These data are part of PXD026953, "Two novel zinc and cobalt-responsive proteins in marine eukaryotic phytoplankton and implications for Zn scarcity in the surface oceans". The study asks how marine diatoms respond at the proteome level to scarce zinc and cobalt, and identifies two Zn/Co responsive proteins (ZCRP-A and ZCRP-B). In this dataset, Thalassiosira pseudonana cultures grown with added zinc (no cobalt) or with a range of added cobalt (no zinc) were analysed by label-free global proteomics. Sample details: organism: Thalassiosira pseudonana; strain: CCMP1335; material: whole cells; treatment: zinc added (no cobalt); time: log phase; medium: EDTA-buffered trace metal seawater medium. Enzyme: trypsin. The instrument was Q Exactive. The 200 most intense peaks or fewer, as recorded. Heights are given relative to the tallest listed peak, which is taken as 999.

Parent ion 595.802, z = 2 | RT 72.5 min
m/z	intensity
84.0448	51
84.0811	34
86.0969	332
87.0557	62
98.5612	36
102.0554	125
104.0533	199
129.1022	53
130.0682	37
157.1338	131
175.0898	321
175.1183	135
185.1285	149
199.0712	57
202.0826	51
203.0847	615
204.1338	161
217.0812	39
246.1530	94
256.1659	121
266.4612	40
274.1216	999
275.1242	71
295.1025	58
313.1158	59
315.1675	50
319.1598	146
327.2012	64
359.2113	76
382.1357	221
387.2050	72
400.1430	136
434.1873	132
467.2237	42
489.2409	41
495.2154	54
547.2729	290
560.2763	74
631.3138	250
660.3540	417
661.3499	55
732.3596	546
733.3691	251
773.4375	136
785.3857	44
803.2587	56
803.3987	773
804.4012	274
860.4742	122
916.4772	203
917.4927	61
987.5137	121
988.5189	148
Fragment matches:
| m/z | ion |
|---|---|
| 204.1338 | y2 |
| 319.1598 | y3 |
| 434.1873 | y4 |
| 547.2729 | y5 |
| 660.3540 | y6 |
| 773.4375 | y7 |
| 860.4742 | y8 |
| 217.0812 | b2 |
| 129.1022 | y1-H2O |
| 199.0712 | b2-H2O |
| 313.1158 | b3-H2O |
| 400.1430 | b4-H2O |
| 102.0554 | a1 |
| 315.1675 | internal NSL |
| 84.0448 | E-H2O immonium |
| 84.0811 | K-NH3 immonium |
| 86.0969 | L/I immonium |
| 87.0557 | N immonium |
Best hit: ESNSLIIDDGK 90%
Theoretical neutral mass: 1189.5826 Da | Cleavages seen: 8 of 10 | Neutral mass: 1189.589 Da | Order not shown by the fragments: E1-S2, G10-K11
Probably mixed in: MAALATAANEAR, charge 2, m/z 595.30; its peaks: y1 175.1183, b2 203.0847, y2 246.1530, b3 274.1216, b4 387.2050, y4 489.2409, y5 560.2763, y6 631.3138, y7 732.3596, y8 803.3987, y9 916.4772, y10 987.5137